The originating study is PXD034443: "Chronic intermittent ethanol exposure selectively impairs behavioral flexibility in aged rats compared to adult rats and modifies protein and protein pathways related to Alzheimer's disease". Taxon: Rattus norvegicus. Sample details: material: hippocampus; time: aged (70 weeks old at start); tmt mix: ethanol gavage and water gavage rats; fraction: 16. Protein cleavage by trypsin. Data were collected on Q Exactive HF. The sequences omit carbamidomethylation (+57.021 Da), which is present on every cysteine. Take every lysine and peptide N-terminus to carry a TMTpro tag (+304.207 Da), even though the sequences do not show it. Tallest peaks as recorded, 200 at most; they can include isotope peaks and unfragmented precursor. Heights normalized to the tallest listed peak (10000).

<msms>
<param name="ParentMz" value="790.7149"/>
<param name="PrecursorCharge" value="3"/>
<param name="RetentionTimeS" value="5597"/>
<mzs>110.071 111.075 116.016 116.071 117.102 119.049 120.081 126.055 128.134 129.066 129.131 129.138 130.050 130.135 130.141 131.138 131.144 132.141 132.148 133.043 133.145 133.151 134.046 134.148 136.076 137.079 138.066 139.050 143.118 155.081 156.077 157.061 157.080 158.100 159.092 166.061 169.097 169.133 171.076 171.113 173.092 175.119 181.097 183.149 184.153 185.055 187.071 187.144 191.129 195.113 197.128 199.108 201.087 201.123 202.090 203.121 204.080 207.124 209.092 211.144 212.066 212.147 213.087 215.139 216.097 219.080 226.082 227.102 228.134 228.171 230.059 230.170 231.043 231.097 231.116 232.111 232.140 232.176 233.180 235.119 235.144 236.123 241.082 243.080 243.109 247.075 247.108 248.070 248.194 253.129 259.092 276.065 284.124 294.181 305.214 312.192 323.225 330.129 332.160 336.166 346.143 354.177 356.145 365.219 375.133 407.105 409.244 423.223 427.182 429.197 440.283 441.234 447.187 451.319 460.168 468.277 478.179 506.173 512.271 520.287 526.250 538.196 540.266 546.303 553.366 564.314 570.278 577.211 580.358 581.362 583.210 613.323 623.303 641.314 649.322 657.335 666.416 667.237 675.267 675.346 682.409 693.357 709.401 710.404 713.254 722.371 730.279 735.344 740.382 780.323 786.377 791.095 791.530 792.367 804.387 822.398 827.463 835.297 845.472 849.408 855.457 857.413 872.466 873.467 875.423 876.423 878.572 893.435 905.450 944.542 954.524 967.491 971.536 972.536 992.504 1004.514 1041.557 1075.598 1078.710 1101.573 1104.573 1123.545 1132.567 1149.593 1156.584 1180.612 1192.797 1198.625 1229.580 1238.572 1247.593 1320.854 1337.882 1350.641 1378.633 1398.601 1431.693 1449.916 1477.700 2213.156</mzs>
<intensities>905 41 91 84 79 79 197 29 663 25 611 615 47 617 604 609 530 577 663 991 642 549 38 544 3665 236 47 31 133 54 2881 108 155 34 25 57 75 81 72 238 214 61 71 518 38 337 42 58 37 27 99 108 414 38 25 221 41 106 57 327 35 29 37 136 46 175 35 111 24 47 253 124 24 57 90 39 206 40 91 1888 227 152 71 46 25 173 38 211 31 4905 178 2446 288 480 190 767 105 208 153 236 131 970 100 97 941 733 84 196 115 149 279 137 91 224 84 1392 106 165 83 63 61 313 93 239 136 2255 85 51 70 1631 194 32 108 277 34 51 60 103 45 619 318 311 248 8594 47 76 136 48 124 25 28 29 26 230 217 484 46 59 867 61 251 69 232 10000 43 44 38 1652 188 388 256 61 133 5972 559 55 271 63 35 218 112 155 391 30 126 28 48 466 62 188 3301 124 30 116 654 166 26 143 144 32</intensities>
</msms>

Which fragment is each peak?
156.077 y1 +H | 253.129 y2 +P | 354.177 y3 +T | 564.314 y5 +PI | 693.357 y6 +E | 822.398 y7 +E | 893.435 y8 +A | 992.504 y9 +V | 1123.545 y10 +M | 1238.572 y11 +D | 1398.601 y12 +C | 468.277 b1 +Y | 581.362 b2 +I | 710.404 b3 +E | 873.467 b4 +Y | 972.536 b5 +V | 1132.567 b6 +C | 1247.593 b7 +D | 1378.633 b8 +M | 1477.700 b9 +V | 138.066 y1-H2O | 235.119 y2-H2O | 336.166 y3-H2O | 546.303 y5-H2O | 675.346 y6-H2O | 804.387 y7-H2O | 875.423 y8-H2O | 855.457 b4-H2O | 954.524 b5-H2O | 1229.580 b7-H2O | 440.283 a1 | 553.366 a2 | 682.409 a3 | 845.472 a4 | 944.542 a5 | 1104.573 a6 | 1350.641 a8 | 143.118 internal VA-CO | 171.113 internal VA | 173.092 internal AE-CO | 181.097 internal TP-H2O | 183.149 internal PI-CO | 187.144 internal IT-CO | 197.128 internal IT-H2O | 199.108 internal TP | 201.087 internal AE | 203.121 internal MV-CO | 209.092 internal EP-H2O | 211.144 internal PI | 215.139 internal IT | 219.080 internal DM-CO | 227.102 internal EP | 231.097 internal EE-CO | 231.116 internal MV | 241.082 internal EE-H2O | 247.075 internal DM | 248.070 internal CD-CO | 259.092 internal EE | 276.065 internal CD | 294.181 internal PIT-H2O | 312.192 internal PIT | 330.129 internal AEE | 346.143 internal DMV | 356.145 internal EEP | 375.133 internal VCD | 407.105 internal CDM | 409.244 internal PITP | 427.182 internal AEEP | 429.197 internal VAEE | 441.234 internal EPIT | 506.173 internal VCDM | 538.196 internal YVCD | 110.071 Imm-H | 133.043 Imm-C(cam) | 136.076 Imm-Y | 305.214 tag ion | 128.134 tag reporter | 129.131 tag reporter | 129.138 tag reporter | 130.135 tag reporter | 130.141 tag reporter | 131.138 tag reporter | 131.144 tag reporter | 132.141 tag reporter | 132.148 tag reporter | 133.145 tag reporter | 133.151 tag reporter | 134.148 tag reporter | 111.075 Imm-H iso1 | 134.046 Imm-C(cam) iso1 | 137.079 Imm-Y iso1 | 157.080 y1 iso1 | 184.153 internal PI-CO iso1 | 202.090 internal AE iso1 | 212.147 internal PI iso1 | 236.123 y2-H2O iso1 | 876.423 y8-H2O iso1

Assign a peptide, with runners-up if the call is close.
YIEYVCDMVAEEPITPH (99%)